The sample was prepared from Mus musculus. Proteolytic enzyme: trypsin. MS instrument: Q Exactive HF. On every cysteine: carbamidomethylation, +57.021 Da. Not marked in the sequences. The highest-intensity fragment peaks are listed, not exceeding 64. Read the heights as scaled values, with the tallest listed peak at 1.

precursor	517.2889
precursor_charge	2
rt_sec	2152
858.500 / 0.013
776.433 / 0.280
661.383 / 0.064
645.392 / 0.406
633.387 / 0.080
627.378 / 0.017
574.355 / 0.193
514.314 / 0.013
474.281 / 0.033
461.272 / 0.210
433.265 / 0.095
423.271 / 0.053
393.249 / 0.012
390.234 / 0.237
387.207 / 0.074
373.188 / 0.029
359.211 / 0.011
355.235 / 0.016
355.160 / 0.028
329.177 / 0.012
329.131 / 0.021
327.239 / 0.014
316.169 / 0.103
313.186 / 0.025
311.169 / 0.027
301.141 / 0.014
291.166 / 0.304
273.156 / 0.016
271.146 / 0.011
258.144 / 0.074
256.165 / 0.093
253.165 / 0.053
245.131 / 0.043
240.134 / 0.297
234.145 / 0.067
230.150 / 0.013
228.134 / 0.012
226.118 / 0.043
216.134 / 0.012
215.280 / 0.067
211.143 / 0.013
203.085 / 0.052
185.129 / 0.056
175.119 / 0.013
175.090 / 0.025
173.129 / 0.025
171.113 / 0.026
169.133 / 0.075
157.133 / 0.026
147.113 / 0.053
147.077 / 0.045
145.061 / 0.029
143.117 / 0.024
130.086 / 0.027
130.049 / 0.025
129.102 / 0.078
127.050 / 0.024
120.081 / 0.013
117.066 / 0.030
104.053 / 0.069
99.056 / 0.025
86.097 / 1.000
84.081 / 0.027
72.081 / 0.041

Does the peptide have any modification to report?
Negative.

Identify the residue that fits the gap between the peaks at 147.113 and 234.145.
For a gap of 87.032, the match is serine (S), with residue mass 87.032.

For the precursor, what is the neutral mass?
Taking the proton mass 1.00728 off the m/z and then multiplying by 2 gives 1032.563 Da.

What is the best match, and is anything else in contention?
GSIMALAVGSK, probability 0.99

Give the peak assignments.
  72.081 imm(V)
  84.081 imm(K-17)
  86.097 imm(L/I)
  104.053 imm(M)
  117.066 a_2
  127.050 b_2-18
  129.102 y_1-18
  130.086 y_1-17
  143.117 int AV-28
  145.061 b_2
  147.113 y_1
  157.133 int AL-28
  171.113 int AV
  175.090 int MA-28
  185.129 int AL
  203.085 int MA
  216.134 y_2-18
  228.134 int AVG
  230.150 a_3
  234.145 y_2
  240.134 b_3-18
  245.131 int IM
  256.165 int ALA
  258.144 b_3
  273.156 y_3-18
  291.166 y_3
  316.169 int IMA
  355.235 int ALAV
  387.207 int MALA
  390.234 y_4
  461.272 y_5
  574.355 y_6
  627.378 y_7-18
  645.392 y_7
  776.433 y_8

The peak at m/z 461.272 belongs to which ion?
It is y_5 at m/z 461.272: the last 5 residues (AVGSK), charge 1+.

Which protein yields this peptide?
Collagen alpha-3(VI) chain (Col6a3, E9PWQ3), residues 574 to 584.

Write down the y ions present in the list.
y1, y2, y3, y4, y5, y6, y7 and y8.

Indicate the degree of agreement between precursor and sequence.
Compared with the calculated m/z (517.2892), the error amounts to -0.5 ppm.